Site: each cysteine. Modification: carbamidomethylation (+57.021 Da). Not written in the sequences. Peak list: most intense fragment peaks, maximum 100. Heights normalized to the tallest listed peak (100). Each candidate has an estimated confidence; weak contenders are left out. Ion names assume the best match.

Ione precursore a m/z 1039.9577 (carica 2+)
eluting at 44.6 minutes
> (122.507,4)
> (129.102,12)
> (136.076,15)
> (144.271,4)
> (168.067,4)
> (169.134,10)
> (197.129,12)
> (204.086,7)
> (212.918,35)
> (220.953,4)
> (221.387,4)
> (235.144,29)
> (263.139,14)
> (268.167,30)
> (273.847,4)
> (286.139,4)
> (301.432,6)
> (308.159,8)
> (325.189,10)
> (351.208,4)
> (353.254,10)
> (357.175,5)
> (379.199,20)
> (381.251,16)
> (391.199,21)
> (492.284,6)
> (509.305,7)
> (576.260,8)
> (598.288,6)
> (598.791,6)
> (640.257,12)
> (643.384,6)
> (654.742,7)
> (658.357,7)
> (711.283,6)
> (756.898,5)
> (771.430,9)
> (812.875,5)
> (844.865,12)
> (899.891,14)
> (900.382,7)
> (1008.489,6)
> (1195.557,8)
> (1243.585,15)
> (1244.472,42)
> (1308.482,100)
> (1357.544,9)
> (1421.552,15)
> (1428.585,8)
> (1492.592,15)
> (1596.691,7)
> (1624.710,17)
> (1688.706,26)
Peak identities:
imm(Y): 136.076
internal PV-CO: 169.134
internal PV: 197.129
a2: 235.144
b2: 263.139
internal PVA: 268.167
internal LPN[Ammonia-loss]: 308.159
internal VQP: 325.189
internal ALPN[Ammonia-loss]: 379.199
internal PVAL: 381.251
b3: 391.199
y5-CH4SO: 576.260
y5: 640.257
y12++: 654.742
b6: 658.357
y13++: 711.283
b7: 771.430
y16++: 844.865
y17-H2O++: 899.891
y17-NH3++: 900.382
y12-CH4SO: 1244.472
y12: 1308.482
y13: 1421.552
y14: 1492.592
y16: 1688.706
Ranking: {"YVQPVALPN[Ammonia-loss]GCAADGTM[Oxidation]CR": "35%"}

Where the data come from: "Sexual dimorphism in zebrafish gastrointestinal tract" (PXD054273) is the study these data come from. Sampled organism(s): Danio rerio. Experimental condition: material: gastrointestinal tract. For digestion, trypsin was used. Instrument: Q Exactive HF; fragmentation: HCD.